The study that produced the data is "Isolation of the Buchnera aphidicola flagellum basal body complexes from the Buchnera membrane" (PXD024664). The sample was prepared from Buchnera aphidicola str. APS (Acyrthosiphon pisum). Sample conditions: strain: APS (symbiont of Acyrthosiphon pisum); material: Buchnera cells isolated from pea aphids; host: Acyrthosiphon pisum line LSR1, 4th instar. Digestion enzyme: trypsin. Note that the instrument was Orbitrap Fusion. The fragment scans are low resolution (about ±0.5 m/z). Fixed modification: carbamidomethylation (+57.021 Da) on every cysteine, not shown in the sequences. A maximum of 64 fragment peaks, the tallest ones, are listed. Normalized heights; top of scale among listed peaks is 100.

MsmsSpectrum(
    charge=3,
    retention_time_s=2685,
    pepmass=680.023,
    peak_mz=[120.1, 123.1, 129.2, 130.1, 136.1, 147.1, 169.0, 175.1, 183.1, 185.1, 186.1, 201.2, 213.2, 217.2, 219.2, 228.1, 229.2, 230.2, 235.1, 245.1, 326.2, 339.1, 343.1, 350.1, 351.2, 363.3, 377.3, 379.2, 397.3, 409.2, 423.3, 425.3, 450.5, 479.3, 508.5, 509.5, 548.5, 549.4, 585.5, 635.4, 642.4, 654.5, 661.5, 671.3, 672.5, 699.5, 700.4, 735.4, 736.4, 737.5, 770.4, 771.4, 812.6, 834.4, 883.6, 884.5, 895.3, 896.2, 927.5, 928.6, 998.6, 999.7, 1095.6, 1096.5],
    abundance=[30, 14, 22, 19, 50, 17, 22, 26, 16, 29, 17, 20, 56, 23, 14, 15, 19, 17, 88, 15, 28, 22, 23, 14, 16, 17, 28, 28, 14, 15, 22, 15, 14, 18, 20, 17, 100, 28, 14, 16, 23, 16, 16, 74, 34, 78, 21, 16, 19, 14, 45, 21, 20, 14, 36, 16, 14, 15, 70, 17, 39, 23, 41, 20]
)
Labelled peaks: {"y1 +R": 175.1, "y5": 585.5, "y6 +G": 642.4, "y7 +G": 699.5, "y8 +I": 812.6, "y9 +D": 927.5, "b3 +NDI": 343.1, "b6 +DNV": 671.3, "b7 +V": 770.4, "b9 +NN": 998.6, "y17-H2O²⁺": 896.2, "b3-NH3": 326.2, "b12-H2O²⁺": 661.5, "b6+i": 672.5, "y7+i": 700.4, "b7+i": 771.4, "y9+i": 928.6, "b9+i": 999.7}
Sequence: NDIDNVVNNIDIGGPTLVR
Est. probability: 99%
Modifications: none
Formula: C86H144N26O31
Explained intensity: 35%
Backbone bonds with an ion: 10 of 18
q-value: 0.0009
Neutral mass: 2037.047 Da